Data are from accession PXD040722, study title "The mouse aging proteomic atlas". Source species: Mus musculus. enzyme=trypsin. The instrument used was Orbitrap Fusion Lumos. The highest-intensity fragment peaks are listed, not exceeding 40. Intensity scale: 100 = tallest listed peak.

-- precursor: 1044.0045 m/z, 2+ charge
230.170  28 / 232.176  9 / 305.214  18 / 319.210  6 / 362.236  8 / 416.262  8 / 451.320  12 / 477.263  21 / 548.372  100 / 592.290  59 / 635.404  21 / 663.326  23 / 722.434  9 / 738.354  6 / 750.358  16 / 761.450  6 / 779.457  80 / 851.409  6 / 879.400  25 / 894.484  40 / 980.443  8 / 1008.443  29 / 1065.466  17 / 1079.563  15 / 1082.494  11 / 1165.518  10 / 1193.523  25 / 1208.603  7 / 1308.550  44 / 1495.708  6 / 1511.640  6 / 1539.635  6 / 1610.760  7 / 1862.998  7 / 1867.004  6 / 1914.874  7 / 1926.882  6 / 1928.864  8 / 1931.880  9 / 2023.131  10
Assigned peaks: y1+ = 451.32; y2+ = 548.37; y3+ = 635.40; y4+ = 722.43; y5+ = 779.46; y6+ = 894.48; y8+ = 1079.56; y9+ = 1208.60; y12+ = 1495.71; b1+ = 362.24; b2+ = 477.26; b3+ = 592.29; b4+ = 663.33; b5+ = 750.36; b6+ = 879.40; b7+ = 1008.44; b8+ = 1065.47; b9+ = 1193.52; b10+ = 1308.55; b13+ = 1539.64; y5-H2O+ = 761.45; a6+ = 851.41; a7+ = 980.44; a13+ = 1511.64; whole tag = 305.21
Proposed peptide: [TMTpro]-GDDASEEGQN[Deamidated]GSSPK[TMTpro]
How sure: almost certain, 99%
Molecular formula: C72[13C]14H137N19[15N]4O36
Intensity explained: 82%
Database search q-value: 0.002
Species: Mus musculus